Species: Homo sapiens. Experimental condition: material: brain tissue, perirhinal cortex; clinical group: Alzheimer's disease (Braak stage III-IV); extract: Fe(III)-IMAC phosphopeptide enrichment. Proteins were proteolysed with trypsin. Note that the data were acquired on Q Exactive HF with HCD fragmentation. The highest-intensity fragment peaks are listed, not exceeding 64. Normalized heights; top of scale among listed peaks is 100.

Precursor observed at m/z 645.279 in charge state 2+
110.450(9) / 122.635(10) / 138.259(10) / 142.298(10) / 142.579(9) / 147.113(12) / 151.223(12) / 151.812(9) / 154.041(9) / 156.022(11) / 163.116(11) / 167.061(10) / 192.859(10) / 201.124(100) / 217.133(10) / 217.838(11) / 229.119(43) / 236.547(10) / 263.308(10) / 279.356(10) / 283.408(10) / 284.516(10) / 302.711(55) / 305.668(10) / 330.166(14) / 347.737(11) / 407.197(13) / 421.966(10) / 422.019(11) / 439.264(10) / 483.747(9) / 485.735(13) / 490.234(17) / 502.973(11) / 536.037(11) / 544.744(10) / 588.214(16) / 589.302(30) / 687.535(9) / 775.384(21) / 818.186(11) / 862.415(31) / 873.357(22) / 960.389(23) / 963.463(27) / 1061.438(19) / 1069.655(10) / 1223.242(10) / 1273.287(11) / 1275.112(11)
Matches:
1) DLTSWVT(ph)EMK: 0.99
Monoisotopic mass: 1288.5411 Da; Explained intensity: 48%; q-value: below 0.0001; Observed mass: 1288.543 Da; Residues whose order the peaks leave open: D1-L2, W5-V6, E8-M9
Peaks accounted for:
110.450(9) <?> / 122.635(10) <?> / 138.259(10) <?> / 142.298(10) <?> / 142.579(9) <?> / 147.113(12) <y1> / 151.223(12) <?> / 151.812(9) <?> / 154.041(9) <?> / 156.022(11) <?> / 163.116(11) <?> / 167.061(10) <?> / 192.859(10) <?> / 201.124(100) <a2> / 217.133(10) <?> / 217.838(11) <?> / 229.119(43) <b2> / 236.547(10) <?> / 263.308(10) <?> / 279.356(10) <?> / 283.408(10) <?> / 284.516(10) <?> / 302.711(55) <?> / 305.668(10) <?> / 330.166(14) <b3> / 347.737(11) <?> / 407.197(13) <y3> / 421.966(10) <?> / 422.019(11) <?> / 439.264(10) <?> / 483.747(9) <?> / 485.735(13) <?> / 490.234(17) <y4-H3PO4> / 502.973(11) <?> / 536.037(11) <?> / 544.744(10) <?> / 588.214(16) <y4> / 589.302(30) <y5-H3PO4> / 687.535(9) <?> / 775.384(21) <y6-H3PO4> / 818.186(11) <?> / 862.415(31) <y7-H3PO4> / 873.357(22) <y6> / 960.389(23) <y7> / 963.463(27) <y8-H3PO4> / 1061.438(19) <y8> / 1069.655(10) <?> / 1223.242(10) <?> / 1273.287(11) <?> / 1275.112(11) <?>